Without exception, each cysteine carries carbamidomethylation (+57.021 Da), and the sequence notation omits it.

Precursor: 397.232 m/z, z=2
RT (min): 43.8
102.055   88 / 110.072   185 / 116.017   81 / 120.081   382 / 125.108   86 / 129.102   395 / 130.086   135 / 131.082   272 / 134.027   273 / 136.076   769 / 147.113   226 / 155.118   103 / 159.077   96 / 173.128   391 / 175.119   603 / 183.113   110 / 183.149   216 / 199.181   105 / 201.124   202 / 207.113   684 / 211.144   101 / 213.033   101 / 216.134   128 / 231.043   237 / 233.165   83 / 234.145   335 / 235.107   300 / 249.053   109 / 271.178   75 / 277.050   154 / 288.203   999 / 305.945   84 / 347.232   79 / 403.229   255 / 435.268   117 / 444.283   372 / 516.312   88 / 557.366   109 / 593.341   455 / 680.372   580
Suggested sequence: LSSAFIR 99%
Modifications: none
Molecular formula: C36H60N10O10
Monoisotopic mass: 792.4494 Da
Share of listed intensity explained: 39%
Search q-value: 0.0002
Observed mass: 792.449 Da
Fragment annotation: 120.08 -> imm F, 173.13 -> a_2+, 175.12 -> y_1+, 183.11 -> b_2-H2O+, 201.12 -> b_2+, 271.18 -> y_2-NH3+, 288.20 -> y_2+, 435.27 -> y_3+, 593.34 -> y_5+, 680.37 -> y_6+

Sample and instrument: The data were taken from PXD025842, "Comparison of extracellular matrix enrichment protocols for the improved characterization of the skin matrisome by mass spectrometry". The sample analysed here came from Mus musculus. The sample: material: back skin; extract: enzymatic decellularization (phospholipase A2). The protease here was trypsin. Instrument | Q Exactive HF.